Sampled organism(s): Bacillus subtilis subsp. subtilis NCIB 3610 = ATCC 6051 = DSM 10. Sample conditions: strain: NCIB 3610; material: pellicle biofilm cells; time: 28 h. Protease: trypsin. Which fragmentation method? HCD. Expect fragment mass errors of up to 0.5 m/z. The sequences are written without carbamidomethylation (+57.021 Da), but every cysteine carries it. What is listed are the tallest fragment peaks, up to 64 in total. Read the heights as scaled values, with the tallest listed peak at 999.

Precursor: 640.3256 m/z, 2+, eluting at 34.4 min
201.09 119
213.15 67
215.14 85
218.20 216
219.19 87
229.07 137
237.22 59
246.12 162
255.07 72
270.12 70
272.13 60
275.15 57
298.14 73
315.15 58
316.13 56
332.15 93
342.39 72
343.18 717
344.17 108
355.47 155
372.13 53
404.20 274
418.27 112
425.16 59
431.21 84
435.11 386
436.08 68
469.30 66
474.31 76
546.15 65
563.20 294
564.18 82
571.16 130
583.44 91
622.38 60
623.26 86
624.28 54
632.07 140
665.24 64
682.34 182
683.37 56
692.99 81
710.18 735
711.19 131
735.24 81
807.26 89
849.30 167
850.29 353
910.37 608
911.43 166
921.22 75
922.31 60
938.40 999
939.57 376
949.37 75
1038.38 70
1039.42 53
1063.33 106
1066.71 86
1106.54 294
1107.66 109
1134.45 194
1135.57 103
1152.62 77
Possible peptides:
1) DRYWIDVNAK: strong, 90%
Elemental formula: C58H86N16O17 | Mass error: +0.8 ppm | Bond coverage: 6 of 9 | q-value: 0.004 | Order taken from the database: D1-R2, W4-I5, A9-K10
Fragment ions:
201.09: y2-NH3
218.20: y2
255.07: b2-NH3
272.13: b2
315.15: y3-NH3
332.15: y3
418.27: b3-NH3
431.21: y4
435.11: b3
436.08: b3 iso1
546.15: y5
632.07: p-NH3^2
849.30: b6